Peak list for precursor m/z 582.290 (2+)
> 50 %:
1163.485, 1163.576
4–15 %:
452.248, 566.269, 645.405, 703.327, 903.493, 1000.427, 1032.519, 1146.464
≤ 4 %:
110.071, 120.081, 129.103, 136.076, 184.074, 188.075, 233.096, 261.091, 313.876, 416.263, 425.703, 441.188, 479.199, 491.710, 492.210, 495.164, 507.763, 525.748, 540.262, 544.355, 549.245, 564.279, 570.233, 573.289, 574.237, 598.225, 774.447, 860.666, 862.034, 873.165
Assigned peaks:
1163.576 precursor
903.493 y7
645.405 y5
452.248 y7 2+
774.447 y6
261.091 b2
233.096 a2
416.263 y3
507.763 y8-H2O 2+
573.289 precursor-H2O 2+
544.355 y4
Proposed sequence: MEEETKRQL
How sure: probable
Lower-ranked matches: n/a
Modifications: none; Chemical formula: C47H82N14O18S; Bonds covered: 5 of 8; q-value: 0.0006; Protein: Phosphatidylinositol transfer protein alpha isoform (PITPNA, Q00169); Location: 246-254; Neutral mass: 1162.565 Da; Stretches of unproven order: M1-E2, R7-L9

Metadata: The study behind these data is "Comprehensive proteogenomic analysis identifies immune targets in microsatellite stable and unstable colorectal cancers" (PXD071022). The origin of the sample is Homo sapiens. Sample details: material: primary tumor tissue (large intestine); clinical group: colorectal adenocarcinoma; extract: HLA class I peptides (W6/32 immunoprecipitation). The peptides were not produced by a protease digestion step. Which instrument? Orbitrap Ascend.